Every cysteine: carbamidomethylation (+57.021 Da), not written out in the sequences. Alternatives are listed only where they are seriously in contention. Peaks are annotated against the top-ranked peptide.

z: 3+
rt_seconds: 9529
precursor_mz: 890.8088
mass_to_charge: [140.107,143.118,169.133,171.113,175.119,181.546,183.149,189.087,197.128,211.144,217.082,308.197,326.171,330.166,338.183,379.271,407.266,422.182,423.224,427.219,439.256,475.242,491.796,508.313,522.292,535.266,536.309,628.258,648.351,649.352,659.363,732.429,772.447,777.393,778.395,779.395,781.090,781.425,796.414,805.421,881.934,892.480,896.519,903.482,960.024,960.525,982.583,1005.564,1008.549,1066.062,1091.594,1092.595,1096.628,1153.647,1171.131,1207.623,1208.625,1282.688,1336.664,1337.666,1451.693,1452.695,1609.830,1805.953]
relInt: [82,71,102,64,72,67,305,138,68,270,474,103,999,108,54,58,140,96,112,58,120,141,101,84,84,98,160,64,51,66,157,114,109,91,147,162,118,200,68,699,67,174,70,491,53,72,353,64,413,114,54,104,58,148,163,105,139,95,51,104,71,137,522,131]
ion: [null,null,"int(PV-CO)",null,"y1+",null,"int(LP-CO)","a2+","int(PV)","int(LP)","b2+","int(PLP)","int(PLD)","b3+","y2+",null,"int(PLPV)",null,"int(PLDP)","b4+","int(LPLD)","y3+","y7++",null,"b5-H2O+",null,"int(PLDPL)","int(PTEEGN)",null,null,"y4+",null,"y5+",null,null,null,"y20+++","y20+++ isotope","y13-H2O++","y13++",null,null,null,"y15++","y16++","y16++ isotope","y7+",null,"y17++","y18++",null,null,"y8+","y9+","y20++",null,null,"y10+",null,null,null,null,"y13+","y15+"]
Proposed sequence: SELPLDPLPVPTEEGNPLLK(+56.03)HYR (high, 90%)
Elemental formula: C122H192N30O37
Precursor error: -0.7 ppm
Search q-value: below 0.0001
Order taken from the database: S1-E2, P9-V10, P11-E13, P17-L18

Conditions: Species in the dataset: Escherichia coli and Homo sapiens. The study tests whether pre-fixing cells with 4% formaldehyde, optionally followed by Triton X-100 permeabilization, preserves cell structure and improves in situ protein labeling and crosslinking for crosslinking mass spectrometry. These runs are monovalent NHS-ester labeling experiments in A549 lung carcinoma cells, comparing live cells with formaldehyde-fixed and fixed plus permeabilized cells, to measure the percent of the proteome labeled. Sample details: strain: A549; material: cells; treatment: 4% formaldehyde fixation; dose: 1 mM labeling reagent; time: 30 min labeling; medium: Ham's F-12K with 10% FBS. Proteolysis was carried out with trypsin. Instrument: Orbitrap Eclipse, HCD.